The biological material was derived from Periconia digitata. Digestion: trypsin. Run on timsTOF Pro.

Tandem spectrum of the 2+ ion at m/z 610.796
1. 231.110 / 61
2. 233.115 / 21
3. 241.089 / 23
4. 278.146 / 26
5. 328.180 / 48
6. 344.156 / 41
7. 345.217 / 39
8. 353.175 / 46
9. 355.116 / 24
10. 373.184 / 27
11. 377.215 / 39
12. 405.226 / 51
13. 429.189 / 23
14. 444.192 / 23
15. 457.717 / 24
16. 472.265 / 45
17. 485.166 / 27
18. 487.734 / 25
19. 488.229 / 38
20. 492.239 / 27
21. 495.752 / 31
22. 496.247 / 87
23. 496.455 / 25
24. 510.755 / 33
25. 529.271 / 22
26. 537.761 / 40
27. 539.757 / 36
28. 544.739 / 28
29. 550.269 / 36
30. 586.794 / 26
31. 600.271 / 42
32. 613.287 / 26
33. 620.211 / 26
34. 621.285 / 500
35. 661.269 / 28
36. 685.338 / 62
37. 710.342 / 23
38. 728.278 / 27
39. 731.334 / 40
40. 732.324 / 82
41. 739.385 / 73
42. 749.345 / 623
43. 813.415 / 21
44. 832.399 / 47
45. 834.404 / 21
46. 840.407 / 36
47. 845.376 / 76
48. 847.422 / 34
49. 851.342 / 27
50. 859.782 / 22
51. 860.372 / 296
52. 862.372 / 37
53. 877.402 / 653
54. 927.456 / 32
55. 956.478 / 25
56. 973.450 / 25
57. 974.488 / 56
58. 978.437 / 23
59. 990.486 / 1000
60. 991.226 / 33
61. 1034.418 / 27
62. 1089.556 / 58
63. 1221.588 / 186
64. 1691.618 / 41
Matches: {"MVLQQEDVMK": "confident"}
Calculated mass: 1219.5941 Da | Bond coverage: 8 of 9 | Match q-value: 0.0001 | Taxon: Periconia digitata
Peak labels: 278.15 (y2), 377.22 (y3), 472.27 (b4), 492.24 (y4), 495.75 (y8(2+)), 621.29 (y5), 731.33 (y6-H2O), 732.32 (y6-NH3), 749.35 (y6), 860.37 (y7-NH3), 877.40 (y7), 973.45 (y8-NH3), 990.49 (y8), 1089.56 (y9)